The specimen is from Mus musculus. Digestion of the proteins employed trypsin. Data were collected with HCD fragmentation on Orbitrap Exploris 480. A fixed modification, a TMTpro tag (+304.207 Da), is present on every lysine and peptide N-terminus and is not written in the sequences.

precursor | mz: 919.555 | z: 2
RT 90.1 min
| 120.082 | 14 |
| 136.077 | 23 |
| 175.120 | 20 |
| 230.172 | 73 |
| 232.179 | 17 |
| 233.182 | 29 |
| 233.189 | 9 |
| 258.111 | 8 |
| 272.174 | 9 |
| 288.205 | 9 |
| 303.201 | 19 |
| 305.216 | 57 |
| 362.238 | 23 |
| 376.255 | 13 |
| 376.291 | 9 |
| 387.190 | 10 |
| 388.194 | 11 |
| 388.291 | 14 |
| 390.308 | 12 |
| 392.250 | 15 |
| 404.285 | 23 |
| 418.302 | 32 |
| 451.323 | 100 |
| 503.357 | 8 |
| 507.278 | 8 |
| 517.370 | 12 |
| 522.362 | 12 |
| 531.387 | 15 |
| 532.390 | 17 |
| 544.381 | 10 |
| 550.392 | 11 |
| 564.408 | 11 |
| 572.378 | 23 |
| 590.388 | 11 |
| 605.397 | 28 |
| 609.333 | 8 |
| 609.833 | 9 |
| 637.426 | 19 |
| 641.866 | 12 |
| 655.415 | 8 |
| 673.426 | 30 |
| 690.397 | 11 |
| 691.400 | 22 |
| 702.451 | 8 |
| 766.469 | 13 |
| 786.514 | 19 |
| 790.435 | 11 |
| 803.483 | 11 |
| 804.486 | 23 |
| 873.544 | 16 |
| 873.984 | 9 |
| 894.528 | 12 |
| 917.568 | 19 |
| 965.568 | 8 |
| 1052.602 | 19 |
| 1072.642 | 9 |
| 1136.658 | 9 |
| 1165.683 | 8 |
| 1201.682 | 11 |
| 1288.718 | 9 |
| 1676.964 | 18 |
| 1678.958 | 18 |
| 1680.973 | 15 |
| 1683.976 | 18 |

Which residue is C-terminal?
K, lysine.

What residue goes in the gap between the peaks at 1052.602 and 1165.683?
The gap comes to 113.081. The residue that fits is leucine or isoleucine (L/I), residue mass 113.084.

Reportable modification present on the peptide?
Negative.

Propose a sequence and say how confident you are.
GPLTISAQESVK [0.99]

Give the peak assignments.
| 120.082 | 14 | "unknown"
| 136.077 | 23 | "unknown"
| 175.120 | 20 | "unknown"
| 230.172 | 73 | "unknown"
| 232.179 | 17 | "unknown"
| 233.182 | 29 | "unknown"
| 233.189 | 9 | "unknown"
| 258.111 | 8 | "unknown"
| 272.174 | 9 | "unknown"
| 288.205 | 9 | "unknown"
| 303.201 | 19 | "unknown"
| 305.216 | 57 | "intact tag"
| 362.238 | 23 | "b1"
| 376.255 | 13 | "unknown"
| 376.291 | 9 | "unknown"
| 387.190 | 10 | "unknown"
| 388.194 | 11 | "unknown"
| 388.291 | 14 | "unknown"
| 390.308 | 12 | "unknown"
| 392.250 | 15 | "unknown"
| 404.285 | 23 | "unknown"
| 418.302 | 32 | "unknown"
| 451.323 | 100 | "y1"
| 503.357 | 8 | "unknown"
| 507.278 | 8 | "unknown"
| 517.370 | 12 | "unknown"
| 522.362 | 12 | "unknown"
| 531.387 | 15 | "unknown"
| 532.390 | 17 | "unknown"
| 544.381 | 10 | "a3"
| 550.392 | 11 | "y2"
| 564.408 | 11 | "unknown"
| 572.378 | 23 | "b3"
| 590.388 | 11 | "unknown"
| 605.397 | 28 | "unknown"
| 609.333 | 8 | "unknown"
| 609.833 | 9 | "unknown"
| 637.426 | 19 | "y3"
| 641.866 | 12 | "unknown"
| 655.415 | 8 | "b4-H2O"
| 673.426 | 30 | "b4"
| 690.397 | 11 | "unknown"
| 691.400 | 22 | "unknown"
| 702.451 | 8 | "unknown"
| 766.469 | 13 | "y4"
| 786.514 | 19 | "b5"
| 790.435 | 11 | "unknown"
| 803.483 | 11 | "unknown"
| 804.486 | 23 | "unknown"
| 873.544 | 16 | "b6"
| 873.984 | 9 | "unknown"
| 894.528 | 12 | "y5"
| 917.568 | 19 | "unknown"
| 965.568 | 8 | "y6"
| 1052.602 | 19 | "y7"
| 1072.642 | 9 | "b8"
| 1136.658 | 9 | "unknown"
| 1165.683 | 8 | "y8"
| 1201.682 | 11 | "b9"
| 1288.718 | 9 | "b10"
| 1676.964 | 18 | "unknown"
| 1678.958 | 18 | "unknown"
| 1680.973 | 15 | "unknown"
| 1683.976 | 18 | "unknown"

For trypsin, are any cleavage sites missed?
No, none.

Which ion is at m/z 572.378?
m/z 572.378 is labelled b3, which refers to the first 3 residues (GPL), charge 1+.

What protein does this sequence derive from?
Intersectin-1 (Itsn1, Q9Z0R4), residues 728 to 739.

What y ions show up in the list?
y1, y2, y3, y4, y5, y6, y7 and y8.